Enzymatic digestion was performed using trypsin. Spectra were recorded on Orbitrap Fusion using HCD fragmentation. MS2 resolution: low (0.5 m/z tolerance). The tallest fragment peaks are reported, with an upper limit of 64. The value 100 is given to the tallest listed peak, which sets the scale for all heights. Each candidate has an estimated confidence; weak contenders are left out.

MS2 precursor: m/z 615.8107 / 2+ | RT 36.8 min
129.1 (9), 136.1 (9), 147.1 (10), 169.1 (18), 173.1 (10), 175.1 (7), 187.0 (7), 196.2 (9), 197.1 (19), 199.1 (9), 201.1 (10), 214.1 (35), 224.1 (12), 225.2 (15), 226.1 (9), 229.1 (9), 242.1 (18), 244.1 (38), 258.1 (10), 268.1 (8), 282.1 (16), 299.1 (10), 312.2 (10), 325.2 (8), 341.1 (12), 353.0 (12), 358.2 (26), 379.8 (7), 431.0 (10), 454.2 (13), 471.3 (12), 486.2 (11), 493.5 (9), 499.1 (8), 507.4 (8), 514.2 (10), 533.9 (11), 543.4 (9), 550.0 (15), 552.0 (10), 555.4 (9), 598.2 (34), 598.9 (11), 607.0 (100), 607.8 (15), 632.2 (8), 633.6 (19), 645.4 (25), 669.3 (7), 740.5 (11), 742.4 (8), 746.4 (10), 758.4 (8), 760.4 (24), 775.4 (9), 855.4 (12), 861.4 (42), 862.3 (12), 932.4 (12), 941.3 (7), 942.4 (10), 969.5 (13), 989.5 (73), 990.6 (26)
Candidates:
1) QLGATDC[+71.0371]INPK, probability 0.75
2) another sequence or form, probability 0.25
Measured neutral mass: 1229.607 Da
Fragment assignments: 129.1 [y(1)-H2O]; 147.1 [y(1)]; 214.1 [a(2)]; 224.1 [b(2)-H2O]; 225.2 [b(2)-NH3]; 242.1 [b(2)]; 244.1 [y(2)]; 282.1 [b(3)-NH3]; 299.1 [b(3)]; 358.2 [y(3)]; 454.2 [b(5)-NH3 or y(4)-NH3]; 471.3 [y(4) or b(5)]; 552.0 [y(10)++]; 607.0 [precursor-H2O++]; 645.4 [y(5)]; 760.4 [y(6) or b(7)]; 855.4 [b(8)-H2O]; 861.4 [y(7)]; 862.3 [y(7) isotope]; 932.4 [y(8)]; 969.5 [b(9)-H2O]; 989.5 [y(9)]; 990.6 [y(9) isotope]